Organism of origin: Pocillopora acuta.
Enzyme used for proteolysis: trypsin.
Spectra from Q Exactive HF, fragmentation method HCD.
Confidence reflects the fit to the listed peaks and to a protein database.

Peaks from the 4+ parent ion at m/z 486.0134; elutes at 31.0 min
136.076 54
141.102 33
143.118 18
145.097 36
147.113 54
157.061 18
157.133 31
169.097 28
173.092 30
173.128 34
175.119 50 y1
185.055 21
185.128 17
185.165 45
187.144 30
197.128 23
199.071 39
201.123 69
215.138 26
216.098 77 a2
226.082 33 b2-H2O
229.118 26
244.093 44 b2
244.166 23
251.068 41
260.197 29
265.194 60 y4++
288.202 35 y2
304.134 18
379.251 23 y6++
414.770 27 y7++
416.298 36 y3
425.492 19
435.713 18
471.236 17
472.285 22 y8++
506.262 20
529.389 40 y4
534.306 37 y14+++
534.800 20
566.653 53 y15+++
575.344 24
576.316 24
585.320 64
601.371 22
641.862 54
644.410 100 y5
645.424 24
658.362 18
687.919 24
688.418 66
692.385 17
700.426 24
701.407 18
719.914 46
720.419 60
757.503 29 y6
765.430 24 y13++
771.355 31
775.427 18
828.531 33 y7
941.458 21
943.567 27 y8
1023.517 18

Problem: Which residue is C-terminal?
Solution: Arginine, written R.

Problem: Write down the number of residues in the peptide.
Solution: A total of 17 residues.

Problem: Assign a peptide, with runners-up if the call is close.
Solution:
* NEPASKEELDALDLKLR	0.99

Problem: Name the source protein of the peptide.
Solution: Uncharacterized protein (pdam_00021729, A0A3M6TM93, Pocillopora damicornis), residues 180 to 196 (other genes whose proteins hold it: 1).